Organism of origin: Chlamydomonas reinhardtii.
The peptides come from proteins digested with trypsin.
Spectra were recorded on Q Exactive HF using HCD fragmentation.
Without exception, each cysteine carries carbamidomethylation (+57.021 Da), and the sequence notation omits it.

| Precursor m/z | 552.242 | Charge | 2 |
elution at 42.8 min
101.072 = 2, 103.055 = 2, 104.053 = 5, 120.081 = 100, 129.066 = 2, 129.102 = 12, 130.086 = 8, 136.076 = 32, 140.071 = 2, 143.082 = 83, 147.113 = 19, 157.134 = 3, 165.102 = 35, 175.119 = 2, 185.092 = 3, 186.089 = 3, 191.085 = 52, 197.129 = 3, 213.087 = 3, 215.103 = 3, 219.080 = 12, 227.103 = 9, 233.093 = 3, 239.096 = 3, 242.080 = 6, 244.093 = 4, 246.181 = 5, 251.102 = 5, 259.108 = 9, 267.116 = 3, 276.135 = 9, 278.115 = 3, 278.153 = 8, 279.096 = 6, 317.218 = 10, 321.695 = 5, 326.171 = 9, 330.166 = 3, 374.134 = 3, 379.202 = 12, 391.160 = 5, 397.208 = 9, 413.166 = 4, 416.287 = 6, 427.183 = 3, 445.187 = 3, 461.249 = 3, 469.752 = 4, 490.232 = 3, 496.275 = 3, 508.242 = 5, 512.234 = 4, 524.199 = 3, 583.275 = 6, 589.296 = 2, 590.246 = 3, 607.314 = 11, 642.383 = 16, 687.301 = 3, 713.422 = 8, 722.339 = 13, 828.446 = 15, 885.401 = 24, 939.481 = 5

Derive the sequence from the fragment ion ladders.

The neutral mass calculated from the precursor m/z 552.242 and charge 2+ is 1102.469 Da.

The y ladder begins at 19.018 (water plus a proton) and is read from the C-terminus:
y1 147.113: +128.095 = K
y2 278.153: +131.040 = M
y3 379.202: +101.049 = T
y4 508.242: +129.040 = E
y5 607.314: +99.072 = V
y6 722.339: +115.025 = D
y7 885.401: +163.062 = Y
Gap between the last y ion and the whole peptide (MH+): 218.08 = perhaps A + M(+15.99), or M + S (order unknown)

These singly charged ions give only part of the sequence: [218.08]YDVETMK.

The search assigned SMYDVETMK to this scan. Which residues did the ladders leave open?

218.08 = SM (calculated 218.073)
The peptide's calculated mass is 1102.467 Da.

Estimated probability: 99%
Marked peaks: y1 147.113 | y2 278.153 | y3 379.202 | y4 508.242 | y5 607.314 | y6 722.339 | y7 885.401 | b2 219.080 | y1-H2O 129.102 | y1-NH3 130.086 | y4-H2O 490.232 | y5-H2O 589.296 | a2 191.085 | internal-VET 330.166 | imm(M) 104.053 | imm(Y) 136.076
Looks chimeric with: FQDAPEVAVK, 2+, precursor 552.29. Ions: y2 246.181 | b2 276.135 | y3 317.218 | b3 391.160 | y4 416.287 | y6 642.383 | y7 713.422 | y8 828.446